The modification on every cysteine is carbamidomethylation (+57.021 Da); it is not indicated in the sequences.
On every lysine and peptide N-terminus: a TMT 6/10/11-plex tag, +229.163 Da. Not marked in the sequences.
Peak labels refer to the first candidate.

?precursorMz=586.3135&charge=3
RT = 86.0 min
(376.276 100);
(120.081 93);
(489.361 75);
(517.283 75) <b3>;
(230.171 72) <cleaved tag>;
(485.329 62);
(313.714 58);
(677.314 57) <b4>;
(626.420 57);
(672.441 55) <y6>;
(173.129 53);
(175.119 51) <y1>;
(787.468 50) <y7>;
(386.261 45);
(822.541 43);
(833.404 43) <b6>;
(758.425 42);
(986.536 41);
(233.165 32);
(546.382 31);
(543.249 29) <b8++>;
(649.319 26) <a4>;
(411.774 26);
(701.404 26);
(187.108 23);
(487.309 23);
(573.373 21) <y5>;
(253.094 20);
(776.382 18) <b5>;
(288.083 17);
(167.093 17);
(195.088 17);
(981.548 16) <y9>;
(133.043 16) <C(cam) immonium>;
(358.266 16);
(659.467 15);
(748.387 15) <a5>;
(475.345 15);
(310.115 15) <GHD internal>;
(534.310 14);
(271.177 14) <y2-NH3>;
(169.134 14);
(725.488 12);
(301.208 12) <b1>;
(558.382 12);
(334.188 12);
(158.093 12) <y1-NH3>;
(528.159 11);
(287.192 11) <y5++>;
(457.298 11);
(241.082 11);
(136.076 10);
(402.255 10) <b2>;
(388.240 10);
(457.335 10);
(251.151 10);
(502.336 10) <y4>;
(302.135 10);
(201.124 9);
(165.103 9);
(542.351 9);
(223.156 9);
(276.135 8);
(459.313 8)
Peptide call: ATDCVGHDVATLLR
Posterior probability: 0.99
Calculated monoisotopic mass: 1755.9141 Da | Error: +2.6 ppm | Intensity explained: 35% | Bond coverage: 11 of 13 | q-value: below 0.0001 | Protein: Hexokinase-1 (Hk1, P17710) | Residues: 681-694 | Organism: Mus musculus

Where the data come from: The biological source of the sample is Mus musculus. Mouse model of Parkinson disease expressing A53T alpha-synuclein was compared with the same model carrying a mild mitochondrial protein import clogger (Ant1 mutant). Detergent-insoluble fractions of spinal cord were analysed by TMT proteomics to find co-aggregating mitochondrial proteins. Conditions of this sample: material: spinal cord, Triton X-100 insoluble fraction; extract: 0.5% Triton X-100 insoluble fraction. Cleaved with trypsin. Data were collected on Orbitrap Fusion Lumos.